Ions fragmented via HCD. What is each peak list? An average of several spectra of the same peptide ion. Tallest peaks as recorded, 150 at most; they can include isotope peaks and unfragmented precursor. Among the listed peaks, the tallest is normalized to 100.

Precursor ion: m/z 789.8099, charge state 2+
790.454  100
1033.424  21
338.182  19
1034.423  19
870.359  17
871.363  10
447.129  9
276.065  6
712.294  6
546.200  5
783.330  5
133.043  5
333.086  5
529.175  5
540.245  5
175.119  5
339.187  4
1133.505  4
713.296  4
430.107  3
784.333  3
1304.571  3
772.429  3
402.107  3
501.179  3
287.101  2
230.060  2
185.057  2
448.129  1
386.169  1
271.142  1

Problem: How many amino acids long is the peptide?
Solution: It has 14 residues.

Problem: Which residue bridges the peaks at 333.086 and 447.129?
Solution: It works out to 114.043, which fits asparagine (N) (residue mass 114.043).

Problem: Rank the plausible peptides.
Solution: {"C[Carbamidomethyl]DGNVYSAGDSDYR": "99%"}

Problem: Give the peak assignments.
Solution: 1033.42: y9; 338.18: y2; 1034.42: y9 isotope; 870.36: y8; 871.36: y8 isotope; 447.13: b4; 276.07: b2; 712.29: y6; 546.20: b5; 783.33: y7; 133.04: a1; 333.09: b3; 529.18: b5-NH3; 540.25: y4; 175.12: y1; 339.19: y2 isotope; 713.30: y6 isotope; 430.11: b4-NH3; 784.33: y7 isotope; 287.10: int DGN; 448.13: b4 isotope; 386.17: int DGNV; 271.14: int GNV

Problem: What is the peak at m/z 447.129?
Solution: m/z 447.129, ion b4, the first 4 residues (CDGN), charge 1+.

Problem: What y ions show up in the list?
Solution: y1, y2, y4, y6, y7, y8 and y9.